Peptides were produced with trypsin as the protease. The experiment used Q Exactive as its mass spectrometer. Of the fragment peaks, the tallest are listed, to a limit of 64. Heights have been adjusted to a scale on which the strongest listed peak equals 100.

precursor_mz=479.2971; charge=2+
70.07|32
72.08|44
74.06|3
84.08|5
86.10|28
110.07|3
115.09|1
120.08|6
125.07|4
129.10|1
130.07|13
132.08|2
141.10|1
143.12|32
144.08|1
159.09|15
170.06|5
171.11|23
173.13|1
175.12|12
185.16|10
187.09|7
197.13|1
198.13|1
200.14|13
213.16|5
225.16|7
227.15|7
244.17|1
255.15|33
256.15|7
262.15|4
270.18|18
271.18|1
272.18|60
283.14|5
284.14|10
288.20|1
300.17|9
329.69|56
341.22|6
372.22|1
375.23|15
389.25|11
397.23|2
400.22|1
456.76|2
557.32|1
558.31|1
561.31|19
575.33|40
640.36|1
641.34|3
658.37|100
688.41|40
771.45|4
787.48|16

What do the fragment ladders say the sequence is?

Precursor record: m/z 479.2971 | charge 2+ | neutral mass 956.580 Da.

For the y series, read from the C-terminus and start from water plus a proton (19.018):
y1 175.12: +156.10 = R
y2 288.20: +113.08 = L/I
y3 389.25: +101.05 = T
y4 575.33: +186.08 = W
y5 688.41: +113.08 = L/I
y6 787.48: +99.07 = V
From the final y ion to the full peptide (MH+): 170.11 = tentatively A + V, or G + L/I, order unknown

Take a proton (1.007) as the start and read the b series from the N-terminus:
b2 171.11: +170.10 = tentatively A + V, or G + L/I, order unknown
b3 270.18: +99.07 = V

From these steps alone: [gap 170.10]VLWTLR. L = Leu or Ile.

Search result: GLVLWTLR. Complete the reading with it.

170.10 = GL (calculated 170.106)
Calculated mass 956.581 Da; observed 956.580 Da.

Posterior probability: 0.99
Assignments:
175.12 → y1
288.20 → y2
389.25 → y3
575.33 → y4
688.41 → y5
787.48 → y6
171.11 → b2
270.18 → b3
372.22 → y3-NH3
557.32 → y4-H2O
143.12 → a2
72.08 → V immonium
74.06 → T immonium
86.10 → L/I immonium
159.09 → W immonium
Likely interfering peptide: WLPWLSR (2+, m/z 479.27): y2 262.15, b2 300.17, y3 375.23, b3 397.23, y4 561.31, y5 658.37, y6 771.45